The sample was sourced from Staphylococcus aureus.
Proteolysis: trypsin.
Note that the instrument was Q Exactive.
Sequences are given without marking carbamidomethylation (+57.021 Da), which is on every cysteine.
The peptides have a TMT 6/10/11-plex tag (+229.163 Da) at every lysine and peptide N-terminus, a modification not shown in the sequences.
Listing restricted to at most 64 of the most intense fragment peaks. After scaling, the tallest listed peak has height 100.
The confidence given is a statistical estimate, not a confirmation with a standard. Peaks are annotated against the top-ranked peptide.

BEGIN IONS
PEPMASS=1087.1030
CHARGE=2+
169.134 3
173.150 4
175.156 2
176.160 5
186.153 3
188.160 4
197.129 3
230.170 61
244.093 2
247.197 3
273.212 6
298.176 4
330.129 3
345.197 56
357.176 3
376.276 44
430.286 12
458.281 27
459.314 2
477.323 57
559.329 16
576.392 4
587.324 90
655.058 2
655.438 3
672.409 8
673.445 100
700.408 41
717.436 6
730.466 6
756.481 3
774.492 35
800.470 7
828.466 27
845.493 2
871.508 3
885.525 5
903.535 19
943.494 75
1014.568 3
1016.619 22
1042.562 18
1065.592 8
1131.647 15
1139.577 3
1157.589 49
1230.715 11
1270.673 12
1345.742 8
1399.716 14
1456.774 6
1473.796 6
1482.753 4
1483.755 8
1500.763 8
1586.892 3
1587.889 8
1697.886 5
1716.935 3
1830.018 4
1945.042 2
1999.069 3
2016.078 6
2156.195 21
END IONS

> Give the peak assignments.
376.276 -> y1 | 477.323 -> y2 | 576.392 -> y3 | 673.445 -> y4 | 774.492 -> y5 | 903.535 -> y6 | 1016.619 -> y7 | 1131.647 -> y8 | 1230.715 -> y9 | 1345.742 -> y10 | 1473.796 -> y11 | 1586.892 -> y12 | 345.197 -> b1 | 458.281 -> b2 | 587.324 -> b3 | 700.408 -> b4 | 828.466 -> b5 | 943.494 -> b6 | 1042.562 -> b7 | 1157.589 -> b8 | 1270.673 -> b9 | 1399.716 -> b10 | 1500.763 -> b11 | 459.314 -> y2-H2O | 655.438 -> y4-H2O | 756.481 -> y5-H2O | 885.525 -> y6-H2O | 1456.774 -> y11-NH3 | 1139.577 -> b8-H2O | 1482.753 -> b11-H2O | 430.286 -> a2 | 559.329 -> a3 | 672.409 -> a4 | 800.470 -> a5 | 1014.568 -> a7 | 169.134 -> int. PV-CO | 197.129 -> int. PV | 244.093 -> int. QD | 298.176 -> int. TPV | 330.129 -> int. DVD | 357.176 -> int. LQD | 230.170 -> tag ion

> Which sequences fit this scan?
1. DLELQDVDIETPVTK (prob. 99%)

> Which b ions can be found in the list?
b1, b2, b3, b4, b5, b6, b7, b8, b9, b10 and b11.

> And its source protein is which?
Uracil phosphoribosyltransferase (upp, P67395), residues 47 to 61.

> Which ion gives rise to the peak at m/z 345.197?
The ion at m/z 345.197 is b1, corresponding to the first residue (D), charge 1+.